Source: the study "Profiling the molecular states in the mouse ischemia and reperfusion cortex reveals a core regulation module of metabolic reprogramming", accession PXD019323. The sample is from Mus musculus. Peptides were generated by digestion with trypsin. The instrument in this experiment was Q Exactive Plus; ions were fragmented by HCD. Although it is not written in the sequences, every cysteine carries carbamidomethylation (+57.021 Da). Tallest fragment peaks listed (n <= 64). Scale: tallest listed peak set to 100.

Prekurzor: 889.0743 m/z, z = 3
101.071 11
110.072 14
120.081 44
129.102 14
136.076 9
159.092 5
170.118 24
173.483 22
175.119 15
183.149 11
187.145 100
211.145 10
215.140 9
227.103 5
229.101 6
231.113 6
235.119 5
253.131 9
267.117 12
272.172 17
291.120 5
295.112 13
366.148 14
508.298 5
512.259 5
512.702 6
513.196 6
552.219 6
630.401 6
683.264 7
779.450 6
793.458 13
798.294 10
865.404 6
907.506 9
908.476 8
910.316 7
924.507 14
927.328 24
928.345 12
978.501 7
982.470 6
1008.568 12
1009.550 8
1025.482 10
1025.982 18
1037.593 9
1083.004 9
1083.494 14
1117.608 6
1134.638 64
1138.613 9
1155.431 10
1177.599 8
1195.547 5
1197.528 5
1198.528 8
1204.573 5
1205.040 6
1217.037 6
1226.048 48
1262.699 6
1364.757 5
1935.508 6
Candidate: NGHNEMDEPMFTQPLMYK[hydroxyisobutyryl]QIR, 0.90
Monoisotopic mass: 2664.2135 Da; Mass error: -4.6 ppm; Share of listed intensity explained: 35%; Taxon: Mus musculus; Neutral mass: 2664.201 Da
Peak identities: 1134.638 = y_8; 120.081 = Imm-F; 927.328 = b_8; 175.119 = y_1; 924.507 = y_6; 110.072 = Imm-H; 793.458 = y_5; 101.071 = Imm-Q; 1155.431 = b_10; 798.294 = b_7; 136.076 = Imm-Y; 1037.593 = y_7; 683.264 = b_6; 910.316 = b_8-NH3; 630.401 = y_4; 1262.699 = y_9; 512.702 = b_9++; 1117.608 = y_8-NH3; 552.219 = b_5; 291.120 = b_3-H2O